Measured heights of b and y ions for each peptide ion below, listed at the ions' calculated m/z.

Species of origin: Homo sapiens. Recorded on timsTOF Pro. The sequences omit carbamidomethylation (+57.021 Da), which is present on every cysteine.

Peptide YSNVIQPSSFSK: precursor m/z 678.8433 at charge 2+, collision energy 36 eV
    365.146; 100 (b3+)
    381.213; 61 (y3+)
    464.214; 18 (b4+)
    468.245; 42 (y4+)
    555.277; 46 (y5+)
    577.298; 24 (b5+)
    652.330; 98 (y6+)
    705.357; 23 (b6+)
    780.389; 34 (y7+)
    893.473; 8 (y8+)
    1106.584; 33 (y10+)

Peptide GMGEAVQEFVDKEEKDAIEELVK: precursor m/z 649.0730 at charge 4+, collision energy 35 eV
    522.800; 71 (y9++)
    545.239; 34 (b6+)
    617.350; 80 (y5+)
    715.891; 59 (y12++)
    730.435; 72 (y6+)
    773.404; 65 (y13++)
    801.472; 17 (y7+)
    822.938; 100 (y14++)
    896.472; 72 (y15++)
    932.425; 33 (b17++)
    960.994; 53 (y16++)
    1025.023; 63 (y17++)
    1110.076; 37 (y19++)
    1173.636; 51 (y10+)

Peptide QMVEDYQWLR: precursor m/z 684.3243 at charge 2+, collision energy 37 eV
    474.282; 48 (y3+)
    602.341; 54 (y4+)
    765.404; 26 (y5+)
    880.431; 81 (y6+)
    1009.474; 99 (y7+)
    1108.542; 100 (y8+)
    1239.583; 53 (y9+)

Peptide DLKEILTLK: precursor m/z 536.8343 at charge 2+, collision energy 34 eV
    357.213; 37 (b3+)
    361.245; 38 (y3+)
    486.256; 100 (b4+)
    587.413; 48 (y5+)
    599.340; 63 (b5+)
    712.424; 37 (b6+)
    716.455; 58 (y6+)
    813.472; 25 (b7+)
    844.550; 54 (y7+)
    926.556; 26 (b8+)

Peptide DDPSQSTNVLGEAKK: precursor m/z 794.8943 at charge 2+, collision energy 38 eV
    328.114; 60 (b3+)
    415.146; 21 (b4+)
    475.287; 75 (y4+)
    532.309; 69 (y5+)
    543.205; 97 (b5+)
    630.237; 73 (b6+)
    645.393; 95 (y6+)
    944.396; 47 (b9+)
    959.552; 100 (y9+)
    1046.584; 63 (y10+)
    1174.643; 21 (y11+)
    1261.675; 59 (y12+)
    1314.581; 42 (b13+)

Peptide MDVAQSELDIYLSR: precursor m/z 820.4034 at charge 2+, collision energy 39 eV
    247.075; 64 (b2+)
    346.143; 78 (b3+)
    375.235; 62 (y3+)
    538.298; 50 (y4+)
    545.239; 72 (b5+)
    632.271; 58 (b6+)
    651.382; 60 (y5+)
    761.313; 42 (b7+)
    879.493; 45 (y7+)
    989.424; 28 (b9+)
    1008.536; 48 (y8+)
    1095.568; 100 (y9+)
    1223.627; 29 (y10+)
    1294.664; 37 (y11+)

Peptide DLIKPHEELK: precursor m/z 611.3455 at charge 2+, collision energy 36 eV
    229.118; 100 (b2+)
    342.202; 70 (b3+)
    752.394; 51 (y6+)
    880.489; 22 (y7+)
    993.573; 60 (y8+)
    1075.578; 84 (b9+)